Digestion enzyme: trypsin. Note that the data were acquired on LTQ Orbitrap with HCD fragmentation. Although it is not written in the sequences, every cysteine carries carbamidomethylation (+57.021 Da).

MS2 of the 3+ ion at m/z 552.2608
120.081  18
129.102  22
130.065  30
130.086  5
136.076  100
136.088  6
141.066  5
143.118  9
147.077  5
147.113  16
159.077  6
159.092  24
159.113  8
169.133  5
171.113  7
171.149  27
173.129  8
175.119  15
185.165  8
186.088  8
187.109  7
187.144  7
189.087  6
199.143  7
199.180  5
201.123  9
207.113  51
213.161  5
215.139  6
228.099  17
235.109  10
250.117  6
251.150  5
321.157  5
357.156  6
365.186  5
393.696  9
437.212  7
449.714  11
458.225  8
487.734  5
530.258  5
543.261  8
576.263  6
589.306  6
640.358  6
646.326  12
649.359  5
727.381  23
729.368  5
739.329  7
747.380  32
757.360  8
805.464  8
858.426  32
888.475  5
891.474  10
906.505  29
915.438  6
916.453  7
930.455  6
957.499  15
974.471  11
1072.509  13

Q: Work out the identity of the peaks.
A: Imm-Y at 136.076; y1 at 175.119; internal GGA at 186.088; a2 at 207.113; b2 at 235.109; y5 at 640.358; y6 at 727.381; y7 at 858.426; y8 at 957.499; y9 at 1072.509

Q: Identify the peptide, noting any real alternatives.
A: AYGGAYDVMSSQHLR
Chance of being right: 99%
Alternative assignments: none in contention

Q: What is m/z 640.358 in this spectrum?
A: The signal at m/z 640.358 corresponds to y5, namely the last 5 residues (SQHLR), charge 1+.

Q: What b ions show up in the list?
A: b2.